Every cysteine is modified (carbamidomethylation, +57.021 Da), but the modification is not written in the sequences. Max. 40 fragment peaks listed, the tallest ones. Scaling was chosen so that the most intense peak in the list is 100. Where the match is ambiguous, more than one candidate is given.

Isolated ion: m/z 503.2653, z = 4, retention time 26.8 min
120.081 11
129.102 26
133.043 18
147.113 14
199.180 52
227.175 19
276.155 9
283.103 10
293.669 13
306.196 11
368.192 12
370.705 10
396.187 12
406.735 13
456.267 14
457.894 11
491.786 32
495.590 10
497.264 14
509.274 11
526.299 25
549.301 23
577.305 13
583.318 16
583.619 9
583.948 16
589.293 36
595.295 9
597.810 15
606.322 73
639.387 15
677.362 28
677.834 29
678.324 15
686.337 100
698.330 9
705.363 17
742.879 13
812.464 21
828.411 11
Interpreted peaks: 147.113 y1 +K, 276.155 y2 +E, 583.318 y5 +AHV, 812.464 y7 +TK, 406.735 y7++, 456.267 y8++ +V, 491.786 y9++ +A, 549.301 y10++ +D, 606.322 y11++ +N, 686.337 y12++ +C, 457.894 y12+++, 742.879 y13++ +I, 495.590 y13+++, 828.411 y15++ +GN, 595.295 y16+++ +Q, 227.175 b2 +LL, 526.299 b5 +QGN, 639.387 b6 +I, 129.102 y1-H2O, 597.810 y11-NH3++, 509.274 b5-NH3, 705.363 b13-H2O++, 199.180 a2, 133.043 immonium C(cam)
Call: LLQGNICNDAVTKAHVEK
P(correct): 0.99
PTMs: only the fixed ones
Chemical formula: C85H144N26O28S
Error: -2.1 ppm
Matched intensity: 70%
Bond coverage: 12 of 17
Order taken from the database: G4-N5, T12-K13, A14-V16

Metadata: Sample conditions: run type: standard. How were the ions fragmented? By HCD. The sample consists of synthetic peptides.